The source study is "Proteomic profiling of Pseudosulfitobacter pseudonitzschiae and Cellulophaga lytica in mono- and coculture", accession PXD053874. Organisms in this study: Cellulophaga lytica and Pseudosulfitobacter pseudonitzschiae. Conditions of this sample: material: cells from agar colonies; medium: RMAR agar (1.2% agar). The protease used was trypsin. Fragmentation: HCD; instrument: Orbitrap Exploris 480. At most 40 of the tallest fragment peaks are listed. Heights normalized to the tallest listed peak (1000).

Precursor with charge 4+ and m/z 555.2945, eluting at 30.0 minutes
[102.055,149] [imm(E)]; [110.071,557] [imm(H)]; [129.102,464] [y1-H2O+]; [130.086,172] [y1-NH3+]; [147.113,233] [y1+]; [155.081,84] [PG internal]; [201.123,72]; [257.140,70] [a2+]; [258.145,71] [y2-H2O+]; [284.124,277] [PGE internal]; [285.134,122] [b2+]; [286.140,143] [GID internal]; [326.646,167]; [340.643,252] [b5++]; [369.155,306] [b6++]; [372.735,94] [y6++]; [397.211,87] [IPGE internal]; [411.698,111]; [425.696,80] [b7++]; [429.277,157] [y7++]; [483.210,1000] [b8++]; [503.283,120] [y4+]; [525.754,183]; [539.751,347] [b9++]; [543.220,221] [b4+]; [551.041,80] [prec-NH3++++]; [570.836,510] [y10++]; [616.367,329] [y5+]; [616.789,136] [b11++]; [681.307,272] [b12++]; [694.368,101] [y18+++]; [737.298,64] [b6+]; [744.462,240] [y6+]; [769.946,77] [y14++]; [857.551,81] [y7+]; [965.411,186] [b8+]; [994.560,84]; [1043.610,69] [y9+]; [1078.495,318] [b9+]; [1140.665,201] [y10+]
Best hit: HFEEHGIDIPGEIKINLEK (99%)
Monoisotopic mass: 2217.1430 Da | Precursor error: +2.7 ppm | Share of listed intensity explained: 93% | Bonds covered: 15 of 18 | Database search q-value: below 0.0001 | Source protein: Dihydrolipoyl dehydrogenase (Celly_3023, F0RCV8) | Protein positions: 88-106 | Protein's organism: Cellulophaga lytica | Precursor neutral mass: 2217.149 Da | Residues whose order the peaks leave open: N16-E18